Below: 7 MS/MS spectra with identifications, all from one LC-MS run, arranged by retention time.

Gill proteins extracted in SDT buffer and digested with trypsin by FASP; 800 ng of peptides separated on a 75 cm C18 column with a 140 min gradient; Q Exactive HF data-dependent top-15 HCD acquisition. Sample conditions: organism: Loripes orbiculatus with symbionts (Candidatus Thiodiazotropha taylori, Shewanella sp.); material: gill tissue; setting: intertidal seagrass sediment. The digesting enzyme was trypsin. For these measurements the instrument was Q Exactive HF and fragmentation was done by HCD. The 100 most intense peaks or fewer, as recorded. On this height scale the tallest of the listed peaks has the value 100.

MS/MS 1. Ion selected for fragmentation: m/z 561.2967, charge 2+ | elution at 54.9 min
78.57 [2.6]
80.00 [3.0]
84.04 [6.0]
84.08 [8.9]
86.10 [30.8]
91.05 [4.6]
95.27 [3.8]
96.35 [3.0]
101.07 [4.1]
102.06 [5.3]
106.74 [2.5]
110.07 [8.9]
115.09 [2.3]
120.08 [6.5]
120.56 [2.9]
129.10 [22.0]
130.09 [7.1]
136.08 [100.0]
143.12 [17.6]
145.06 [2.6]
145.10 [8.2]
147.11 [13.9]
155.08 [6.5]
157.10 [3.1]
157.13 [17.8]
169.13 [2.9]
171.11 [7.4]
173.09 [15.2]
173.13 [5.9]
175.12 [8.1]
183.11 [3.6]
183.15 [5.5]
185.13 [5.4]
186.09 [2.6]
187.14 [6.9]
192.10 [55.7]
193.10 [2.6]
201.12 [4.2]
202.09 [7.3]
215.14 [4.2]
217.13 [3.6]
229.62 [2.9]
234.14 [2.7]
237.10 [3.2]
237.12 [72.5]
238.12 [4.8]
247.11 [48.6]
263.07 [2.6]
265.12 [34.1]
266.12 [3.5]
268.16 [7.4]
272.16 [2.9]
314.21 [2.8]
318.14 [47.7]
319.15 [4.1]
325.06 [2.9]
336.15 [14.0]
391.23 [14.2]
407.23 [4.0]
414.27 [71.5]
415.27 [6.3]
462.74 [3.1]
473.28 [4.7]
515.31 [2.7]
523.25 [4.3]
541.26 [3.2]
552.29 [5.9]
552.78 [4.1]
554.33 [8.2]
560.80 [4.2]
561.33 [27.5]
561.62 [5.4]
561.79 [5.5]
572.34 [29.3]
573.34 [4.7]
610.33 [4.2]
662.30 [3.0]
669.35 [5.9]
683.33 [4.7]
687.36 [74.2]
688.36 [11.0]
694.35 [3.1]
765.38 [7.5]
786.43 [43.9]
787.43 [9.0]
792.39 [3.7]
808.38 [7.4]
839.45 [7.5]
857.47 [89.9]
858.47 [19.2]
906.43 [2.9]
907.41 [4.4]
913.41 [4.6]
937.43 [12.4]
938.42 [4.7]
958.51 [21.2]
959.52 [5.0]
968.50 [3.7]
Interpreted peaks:
147.11: y1 +K
414.27: y4 +PGL
572.34: y6 +GT
687.36: y7 +D
786.43: y8 +V
857.47: y9 +A
958.51: y10 +T
265.12: b2 +YT
336.15: b3 +A
129.10: y1-H2O
130.09: y1-NH3
554.33: y6-H2O
669.35: y7-H2O
839.45: y9-H2O
247.11: b2-H2O
318.14: b3-H2O
237.12: a2
552.29: prec-H2O(2+)
552.78: prec-NH3(2+)
143.12: int AV-CO
145.10: int TA-CO
155.08: int PG
171.11: int AV
173.09: int TA
268.16: int PGL
272.16: int TAV
84.08: immonium K-NH3
86.10: immonium L/I
136.08: immonium Y
238.12: a2 isotope
266.12: b2 isotope
319.15: b3-H2O isotope
415.27: y4 isotope
573.34: y6 isotope
688.36: y7 isotope
858.47: y9 isotope
959.52: y10 isotope
Likeliest peptide: YTAVDGTPGLK
Conf.: very high
Not ruled out: none close
Modifications: none
Calculated monoisotopic mass: 1120.5764 Da
Mass error: +2.1 ppm
Matched intensity: 71%
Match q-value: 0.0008

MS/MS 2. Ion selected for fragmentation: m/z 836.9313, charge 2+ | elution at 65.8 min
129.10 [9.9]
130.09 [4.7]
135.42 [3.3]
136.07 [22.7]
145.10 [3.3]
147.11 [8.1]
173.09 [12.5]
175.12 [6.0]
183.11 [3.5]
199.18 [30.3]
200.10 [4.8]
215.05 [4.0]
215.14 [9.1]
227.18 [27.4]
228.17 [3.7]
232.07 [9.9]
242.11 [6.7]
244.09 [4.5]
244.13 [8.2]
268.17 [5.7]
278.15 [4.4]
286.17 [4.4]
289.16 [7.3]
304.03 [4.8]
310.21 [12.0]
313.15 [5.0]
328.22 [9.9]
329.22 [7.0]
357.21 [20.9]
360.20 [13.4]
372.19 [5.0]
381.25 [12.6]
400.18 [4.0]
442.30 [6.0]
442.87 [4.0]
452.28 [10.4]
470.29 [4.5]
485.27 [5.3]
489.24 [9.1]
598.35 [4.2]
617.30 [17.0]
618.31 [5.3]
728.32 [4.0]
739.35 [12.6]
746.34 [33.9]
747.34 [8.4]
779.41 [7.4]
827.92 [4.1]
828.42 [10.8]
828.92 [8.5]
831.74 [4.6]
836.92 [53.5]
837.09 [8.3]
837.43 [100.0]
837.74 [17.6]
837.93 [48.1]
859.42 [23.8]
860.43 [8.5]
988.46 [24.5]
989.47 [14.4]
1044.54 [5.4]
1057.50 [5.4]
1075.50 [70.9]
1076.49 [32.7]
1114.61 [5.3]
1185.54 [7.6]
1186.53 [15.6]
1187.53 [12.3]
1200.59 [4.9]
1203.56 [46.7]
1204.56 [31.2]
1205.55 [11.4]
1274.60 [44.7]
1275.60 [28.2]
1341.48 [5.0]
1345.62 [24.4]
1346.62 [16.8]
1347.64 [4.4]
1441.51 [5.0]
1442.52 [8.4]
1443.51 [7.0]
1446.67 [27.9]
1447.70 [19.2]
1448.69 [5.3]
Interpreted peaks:
175.12: y1 +R
289.16: y2 +N
360.20: y3 +A
489.24: y4 +E
617.30: y5 +Q
746.34: y6 +E
859.42: y7 +I
988.46: y8 +E
1075.50: y9 +S
1203.56: y10 +Q
1274.60: y11 +A
1345.62: y12 +A
1446.67: y13 +T
227.18: b2 +IL
328.22: b3 +T
470.29: b5 +AA
598.35: b6 +Q
1057.50: y9-H2O
1185.54: y10-H2O
1186.53: y10-NH3
310.21: b3-H2O
381.25: b4-H2O
452.28: b5-H2O
199.18: a2
442.30: a5
827.92: prec-H2O(2+)
828.42: prec-NH3(2+)
836.92: prec(2+)
145.10: int TA-CO
173.09: int TA
200.10: int AQ
215.14: int LT
244.13: int TAA
268.17: int LTA-H2O
286.17: int LTA
357.21: int LTAA
372.19: int TAAQ
618.31: y5 isotope
747.34: y6 isotope
828.92: prec-NH3(2+) isotope
837.43: prec(2+) isotope
837.93: prec(2+) 2nd isotope
860.43: y7 isotope
989.47: y8 isotope
1076.49: y9 isotope
1187.53: y10-NH3 isotope
1204.56: y10 isotope
1275.60: y11 isotope
1346.62: y12 isotope
Likeliest peptide: ILTAAQSEIEQEANR
Conf.: very high
Not ruled out: none close
Modifications: none
Calculated monoisotopic mass: 1671.8428 Da
Mass error: +3.1 ppm
Matched intensity: 79%
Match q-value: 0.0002

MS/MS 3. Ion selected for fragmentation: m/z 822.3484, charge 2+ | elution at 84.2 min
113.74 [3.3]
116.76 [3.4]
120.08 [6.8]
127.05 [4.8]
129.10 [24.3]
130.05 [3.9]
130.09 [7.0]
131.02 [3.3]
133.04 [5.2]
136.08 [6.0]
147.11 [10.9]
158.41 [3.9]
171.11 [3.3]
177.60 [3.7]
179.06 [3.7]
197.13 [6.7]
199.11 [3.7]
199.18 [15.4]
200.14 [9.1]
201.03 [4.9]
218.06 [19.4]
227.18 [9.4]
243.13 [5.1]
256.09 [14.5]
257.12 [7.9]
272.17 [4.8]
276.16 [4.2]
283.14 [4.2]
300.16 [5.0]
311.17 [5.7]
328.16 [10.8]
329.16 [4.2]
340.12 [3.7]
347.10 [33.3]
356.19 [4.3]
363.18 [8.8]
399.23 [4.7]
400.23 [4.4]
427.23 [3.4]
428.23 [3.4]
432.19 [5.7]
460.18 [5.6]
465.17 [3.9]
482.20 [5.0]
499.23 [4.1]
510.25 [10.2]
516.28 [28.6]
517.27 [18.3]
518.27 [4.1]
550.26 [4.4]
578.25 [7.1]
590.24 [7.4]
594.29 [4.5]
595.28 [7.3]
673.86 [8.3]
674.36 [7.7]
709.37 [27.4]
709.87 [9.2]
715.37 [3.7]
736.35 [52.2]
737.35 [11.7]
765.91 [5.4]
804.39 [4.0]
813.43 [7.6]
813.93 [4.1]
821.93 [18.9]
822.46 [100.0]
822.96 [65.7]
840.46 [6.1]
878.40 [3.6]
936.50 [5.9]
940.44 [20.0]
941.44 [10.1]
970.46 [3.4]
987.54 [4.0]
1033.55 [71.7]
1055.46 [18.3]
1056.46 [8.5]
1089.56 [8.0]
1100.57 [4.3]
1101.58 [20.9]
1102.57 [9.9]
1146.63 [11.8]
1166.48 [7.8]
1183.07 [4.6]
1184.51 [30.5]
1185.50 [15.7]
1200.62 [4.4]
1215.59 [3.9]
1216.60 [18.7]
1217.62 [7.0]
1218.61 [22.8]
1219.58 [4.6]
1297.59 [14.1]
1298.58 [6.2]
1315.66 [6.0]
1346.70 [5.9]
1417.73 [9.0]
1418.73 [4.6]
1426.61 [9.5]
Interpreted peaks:
147.11: y1 +K
363.18: y3 +TD
510.25: y4 +F
736.35: y6 +PE
940.44: y8 +GF
1055.46: y9 +D
1184.51: y10 +E
1297.59: y11 +L
218.06: b2 +GC[+57.0215]
347.10: b3 +E
460.18: b4 +L
129.10: y1-H2O
130.09: y1-NH3
432.19: a4
590.24: int PEFTD
120.08: immonium F
133.04: immonium C(cam)
737.35: y6 isotope
941.44: y8 isotope
1056.46: y9 isotope
1185.50: y10 isotope
1298.58: y11 isotope
Likeliest peptide: GC[+57.0215]ELEDGFPEFTDK
Conf.: very high
Not ruled out: none close
Modifications: carbamidomethylation on C2
Calculated monoisotopic mass: 1642.6821 Da
Mass error: +0.1 ppm
Matched intensity: 30%
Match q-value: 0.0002

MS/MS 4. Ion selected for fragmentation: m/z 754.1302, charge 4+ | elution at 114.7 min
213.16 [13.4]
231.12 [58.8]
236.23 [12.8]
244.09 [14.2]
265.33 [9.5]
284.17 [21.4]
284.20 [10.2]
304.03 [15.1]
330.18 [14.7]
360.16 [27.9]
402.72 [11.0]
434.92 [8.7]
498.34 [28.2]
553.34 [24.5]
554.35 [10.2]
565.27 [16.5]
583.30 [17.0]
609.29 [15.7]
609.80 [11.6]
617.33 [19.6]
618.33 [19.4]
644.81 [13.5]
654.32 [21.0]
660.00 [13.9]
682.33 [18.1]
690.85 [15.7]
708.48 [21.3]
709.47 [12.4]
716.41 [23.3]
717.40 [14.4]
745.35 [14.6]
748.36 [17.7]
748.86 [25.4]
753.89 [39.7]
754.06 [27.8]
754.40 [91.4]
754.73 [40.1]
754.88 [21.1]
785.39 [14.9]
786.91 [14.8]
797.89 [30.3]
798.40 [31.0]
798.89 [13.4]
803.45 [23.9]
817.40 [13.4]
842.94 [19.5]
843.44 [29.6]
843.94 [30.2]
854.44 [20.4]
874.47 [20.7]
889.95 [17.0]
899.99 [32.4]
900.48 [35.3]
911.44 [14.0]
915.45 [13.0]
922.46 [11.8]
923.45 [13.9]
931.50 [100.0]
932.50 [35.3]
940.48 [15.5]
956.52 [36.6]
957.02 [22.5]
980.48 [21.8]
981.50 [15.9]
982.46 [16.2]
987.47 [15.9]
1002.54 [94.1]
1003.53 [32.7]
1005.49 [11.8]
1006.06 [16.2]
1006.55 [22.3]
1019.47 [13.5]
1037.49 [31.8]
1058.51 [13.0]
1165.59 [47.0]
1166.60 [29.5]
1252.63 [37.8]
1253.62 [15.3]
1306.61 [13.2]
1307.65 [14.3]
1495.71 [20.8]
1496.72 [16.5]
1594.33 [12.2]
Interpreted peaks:
284.17: y2 +HK
553.34: y5 +GVL
716.41: y6 +Y
803.45: y7 +S
874.47: y8 +A
931.50: y9 +G
1002.54: y10 +A
1165.59: y11 +Y
583.30: y11(2+)
1252.63: y12 +S
690.85: y13(2+) +Q
1495.71: y14 +D
748.36: y14(2+)
797.89: y15(2+) +V
854.44: y16(2+) +L
889.95: y17(2+) +A
940.48: y18(2+) +T
231.12: b2 +MV
360.16: b3 +E
817.40: b7
980.48: b8 +Y
1037.49: b9 +G
1306.61: b12 +PTA
682.33: y13-NH3(2+)
1019.47: b9-H2O
609.29: b11-H2O(2+)
644.81: b12-H2O(2+)
213.16: int LV
244.09: int DQ
554.35: y5 isotope
748.86: y14(2+) isotope
932.50: y9 isotope
1003.53: y10 isotope
1166.60: y11 isotope
1496.72: y14 isotope
Likeliest peptide: MVEIKDTYGPTALVDQSYAGASYGVLHK
Conf.: very high
Not ruled out: none close
Modifications: none
Calculated monoisotopic mass: 3012.4903 Da
Mass error: +0.5 ppm
Matched intensity: 49%
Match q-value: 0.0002

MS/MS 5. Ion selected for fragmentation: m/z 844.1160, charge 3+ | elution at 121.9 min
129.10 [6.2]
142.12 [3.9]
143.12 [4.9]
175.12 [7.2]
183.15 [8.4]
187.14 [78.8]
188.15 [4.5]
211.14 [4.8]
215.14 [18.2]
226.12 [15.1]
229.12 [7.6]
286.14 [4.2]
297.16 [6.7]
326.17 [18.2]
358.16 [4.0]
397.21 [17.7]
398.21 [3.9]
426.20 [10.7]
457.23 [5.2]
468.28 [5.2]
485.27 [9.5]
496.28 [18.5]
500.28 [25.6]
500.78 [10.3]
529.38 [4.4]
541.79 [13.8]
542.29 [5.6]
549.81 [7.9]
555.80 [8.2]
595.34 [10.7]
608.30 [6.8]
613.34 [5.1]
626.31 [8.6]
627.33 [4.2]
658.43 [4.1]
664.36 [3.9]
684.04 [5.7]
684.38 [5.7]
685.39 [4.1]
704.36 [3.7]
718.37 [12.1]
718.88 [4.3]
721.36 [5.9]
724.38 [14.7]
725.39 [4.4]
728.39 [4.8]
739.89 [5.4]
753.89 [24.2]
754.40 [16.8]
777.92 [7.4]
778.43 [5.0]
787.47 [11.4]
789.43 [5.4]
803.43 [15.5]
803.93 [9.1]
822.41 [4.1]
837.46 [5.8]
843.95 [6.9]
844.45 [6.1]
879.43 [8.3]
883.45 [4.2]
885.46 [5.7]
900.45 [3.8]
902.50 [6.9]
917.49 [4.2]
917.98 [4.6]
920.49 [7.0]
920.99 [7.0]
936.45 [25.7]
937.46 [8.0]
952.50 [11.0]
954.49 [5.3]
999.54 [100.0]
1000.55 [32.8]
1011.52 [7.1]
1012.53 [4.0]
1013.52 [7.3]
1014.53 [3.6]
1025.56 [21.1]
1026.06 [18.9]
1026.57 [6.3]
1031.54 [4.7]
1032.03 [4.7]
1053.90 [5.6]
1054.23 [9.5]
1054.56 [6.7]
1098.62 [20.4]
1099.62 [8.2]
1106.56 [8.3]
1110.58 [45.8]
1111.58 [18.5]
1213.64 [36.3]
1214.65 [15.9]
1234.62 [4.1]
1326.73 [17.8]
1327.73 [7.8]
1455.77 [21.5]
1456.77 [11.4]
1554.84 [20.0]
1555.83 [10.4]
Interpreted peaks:
175.12: y1 +R
297.16: y5(2+)
721.36: y7 +GA
822.41: y8 +T
879.43: y9 +G
936.45: y10 +G
1106.56: y12 +GL
1234.62: y14 +GA
215.14: b2 +TI
1013.52: b9
187.14: a2
188.15: a2 isotope
937.46: y10 isotope
1014.53: b9 isotope
Likeliest peptide: TIVEDNIDILVAGAGLGGTGAAFEAR
Conf.: high
Not ruled out: none close
Modifications: none
Calculated monoisotopic mass: 2529.3075 Da
Mass error: +7.4 ppm
Matched intensity: 17%
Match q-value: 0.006

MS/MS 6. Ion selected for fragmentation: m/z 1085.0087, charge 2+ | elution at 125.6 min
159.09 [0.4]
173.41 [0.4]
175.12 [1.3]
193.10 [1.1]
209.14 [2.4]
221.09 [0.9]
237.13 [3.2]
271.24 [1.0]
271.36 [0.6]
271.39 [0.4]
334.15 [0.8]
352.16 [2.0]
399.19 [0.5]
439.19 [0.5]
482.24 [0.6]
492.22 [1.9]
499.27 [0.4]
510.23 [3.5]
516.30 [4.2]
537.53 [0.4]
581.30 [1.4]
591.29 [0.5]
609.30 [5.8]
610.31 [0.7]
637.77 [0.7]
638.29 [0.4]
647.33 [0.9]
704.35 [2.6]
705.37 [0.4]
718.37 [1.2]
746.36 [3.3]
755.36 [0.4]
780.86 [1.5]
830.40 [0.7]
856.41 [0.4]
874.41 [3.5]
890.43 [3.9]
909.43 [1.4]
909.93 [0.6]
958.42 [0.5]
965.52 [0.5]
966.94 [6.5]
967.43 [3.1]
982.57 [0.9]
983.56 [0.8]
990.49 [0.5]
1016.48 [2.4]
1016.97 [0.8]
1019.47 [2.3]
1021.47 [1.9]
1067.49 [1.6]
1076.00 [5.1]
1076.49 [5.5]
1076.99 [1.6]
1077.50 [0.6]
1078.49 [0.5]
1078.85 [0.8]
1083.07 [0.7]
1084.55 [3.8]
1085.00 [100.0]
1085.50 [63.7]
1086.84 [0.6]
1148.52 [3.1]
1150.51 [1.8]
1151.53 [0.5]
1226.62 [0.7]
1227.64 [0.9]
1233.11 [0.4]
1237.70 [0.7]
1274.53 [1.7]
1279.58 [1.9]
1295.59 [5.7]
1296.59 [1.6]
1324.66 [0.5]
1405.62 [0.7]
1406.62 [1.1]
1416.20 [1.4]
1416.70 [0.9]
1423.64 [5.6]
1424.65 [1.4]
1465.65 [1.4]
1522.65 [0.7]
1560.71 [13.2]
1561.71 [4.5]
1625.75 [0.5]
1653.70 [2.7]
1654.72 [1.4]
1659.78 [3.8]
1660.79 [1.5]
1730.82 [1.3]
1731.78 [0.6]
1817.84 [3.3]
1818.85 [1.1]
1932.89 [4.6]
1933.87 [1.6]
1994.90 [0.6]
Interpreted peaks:
175.12: y1 +R
516.30: y4 +PIM
647.33: y5 +M
704.35: y6 +G
890.43: y7 +W
1019.47: y8 +E
1148.52: y9 +E
1295.59: y10 +F
1423.64: y11 +Q
1560.71: y12 +H
780.86: y12(2+)
1659.78: y13 +V
830.40: y13(2+)
1730.82: y14 +A
1817.84: y15 +S
909.43: y15(2+)
1932.89: y16 +D
966.94: y16(2+)
1016.48: y17(2+) +V
237.13: b2 +HV
352.16: b3 +D
439.19: b4 +S
510.23: b5 +A
609.30: b6 +V
746.36: b7 +H
874.41: b8 +Q
1021.47: b9 +F
1150.51: b10 +E
1279.58: b11 +E
1465.65: b12 +W
1522.65: b13 +G
1653.70: b14 +M
1994.90: b17 +PIM
499.27: y4-NH3
1405.62: y11-H2O
1406.62: y11-NH3
958.42: y16-NH3(2+)
334.15: b3-H2O
492.22: b5-H2O
591.29: b6-H2O
856.41: b8-H2O
209.14: a2
581.30: a6
1076.00: prec-H2O(2+)
1085.00: prec(2+)
159.09: immonium W
909.93: y15(2+) isotope
967.43: y16(2+) isotope
1016.97: y17(2+) isotope
1085.50: prec(2+) isotope
1296.59: y10 isotope
1424.65: y11 isotope
1561.71: y12 isotope
1660.79: y13 isotope
1818.85: y15 isotope
Likeliest peptide: HVDSAVHQFEEWGMPIMR
Conf.: very high
Not ruled out: none close
Modifications: none
Calculated monoisotopic mass: 2167.9932 Da
Mass error: +4.5 ppm
Matched intensity: 88%
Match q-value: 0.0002

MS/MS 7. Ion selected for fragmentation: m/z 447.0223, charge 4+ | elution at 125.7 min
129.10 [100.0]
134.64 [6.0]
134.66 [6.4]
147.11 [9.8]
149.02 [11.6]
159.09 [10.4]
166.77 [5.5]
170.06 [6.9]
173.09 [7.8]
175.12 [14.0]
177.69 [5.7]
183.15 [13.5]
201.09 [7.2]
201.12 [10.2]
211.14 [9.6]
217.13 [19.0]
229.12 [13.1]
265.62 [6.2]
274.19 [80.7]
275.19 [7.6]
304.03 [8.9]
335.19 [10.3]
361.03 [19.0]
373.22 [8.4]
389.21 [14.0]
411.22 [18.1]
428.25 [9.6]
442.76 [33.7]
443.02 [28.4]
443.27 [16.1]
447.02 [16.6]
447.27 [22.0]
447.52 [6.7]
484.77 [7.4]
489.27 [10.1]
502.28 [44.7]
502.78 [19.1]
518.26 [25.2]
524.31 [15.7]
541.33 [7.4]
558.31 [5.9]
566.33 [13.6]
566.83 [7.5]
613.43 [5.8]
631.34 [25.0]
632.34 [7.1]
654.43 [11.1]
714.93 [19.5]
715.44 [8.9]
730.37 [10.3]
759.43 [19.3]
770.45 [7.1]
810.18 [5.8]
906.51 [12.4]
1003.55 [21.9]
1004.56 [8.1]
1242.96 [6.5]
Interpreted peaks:
175.12: y1 +R
274.19: y2 +V
389.21: y3 +D
518.26: y4 +E
631.34: y5 +L
759.43: y6 +K
906.51: y7 +F
1003.55: y8 +P
502.28: y8(2+)
335.19: y8(3+)
566.33: y9(2+) +K
714.93: y12(2+) +AII
428.25: b4
541.33: b5 +I
654.43: b6 +I
770.45: y13-H2O(2+)
211.14: b2-NH3
411.22: b4-NH3
524.31: b5-NH3
442.76: prec-NH3(4+)
447.02: prec(4+)
173.09: int EA-CO
201.09: int EA
201.12: int VE-CO
229.12: int VE
373.22: int KPF
730.37: int PFKLED
275.19: y2 isotope
443.02: prec-NH3(4+) isotope
443.27: prec-NH3(4+) 2nd isotope
447.27: prec(4+) isotope
447.52: prec(4+) 2nd isotope
502.78: y8(2+) isotope
566.83: y9(2+) isotope
632.34: y5 isotope
715.44: y12(2+) isotope
Likeliest peptide: KVEAIIKPFKLEDVR
Conf.: very high
Not ruled out: none close
Modifications: none
Calculated monoisotopic mass: 1784.0560 Da
Mass error: +2.3 ppm
Matched intensity: 69%
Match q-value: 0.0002